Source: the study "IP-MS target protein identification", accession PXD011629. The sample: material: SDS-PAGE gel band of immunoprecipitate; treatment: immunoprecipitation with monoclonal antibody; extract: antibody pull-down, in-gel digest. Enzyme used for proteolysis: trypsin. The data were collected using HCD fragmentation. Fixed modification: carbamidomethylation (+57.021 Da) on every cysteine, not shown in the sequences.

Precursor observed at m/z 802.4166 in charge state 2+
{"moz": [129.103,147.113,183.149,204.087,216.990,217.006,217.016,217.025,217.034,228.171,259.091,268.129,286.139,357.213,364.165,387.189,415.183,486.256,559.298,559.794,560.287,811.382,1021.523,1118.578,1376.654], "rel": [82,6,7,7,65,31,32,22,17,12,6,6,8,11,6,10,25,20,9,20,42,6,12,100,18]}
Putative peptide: VKEEPPINHPVGCK - confident
Elemental formula: C70H114N20O21S | Calculated monoisotopic mass: 1602.8188 Da | Explained intensity: 62% | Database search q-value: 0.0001 | From protein: Box C/D snoRNA protein 1 (ZNHIT6, Q9NWK9) | Location: 199-212 | Precursor neutral mass: 1602.819 Da
Ions assigned:
1118.578  y10
129.103  y1-H2O
560.287  y5
486.256  b4
559.794  y10(2+)
1376.654  y12
228.171  b2
1021.523  y9
357.213  b3
387.189  int. KEE
559.298  int. PPINH
811.382  y7
364.165  y3
147.113  y1
259.091  int. EE